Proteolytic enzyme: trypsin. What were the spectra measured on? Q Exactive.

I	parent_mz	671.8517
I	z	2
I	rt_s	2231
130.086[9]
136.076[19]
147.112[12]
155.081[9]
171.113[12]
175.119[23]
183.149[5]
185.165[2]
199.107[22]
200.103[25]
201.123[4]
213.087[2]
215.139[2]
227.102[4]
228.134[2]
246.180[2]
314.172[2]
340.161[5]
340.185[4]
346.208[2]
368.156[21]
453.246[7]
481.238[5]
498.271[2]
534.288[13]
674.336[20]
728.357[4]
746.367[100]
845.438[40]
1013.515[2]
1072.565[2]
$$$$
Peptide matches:
1) AGAANIVPN[Deamidated]STGAAK | 0.98
Formula: C56H95N17O21
Calculated monoisotopic mass: 1341.6888 Da
Bonds covered: 7 of 14
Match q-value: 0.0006
Order taken from the database: A1-A3, N5-I6, P8-N9, S10-T11, G12-A14
Annotated peaks: y1-NH3 at 130.086 | y1 at 147.112 | b3 at 200.103 | y2-NH3 at 201.123 | int. PN[Deamidated] at 213.087 | int. NI at 228.134 | y4 at 346.208 | b5-NH3 at 368.156 | b6-NH3 at 481.238 | b6 at 498.271 | y6 at 534.288 | y8-H2O at 728.357 | y8 at 746.367 | y9 at 845.438 | y11 at 1072.565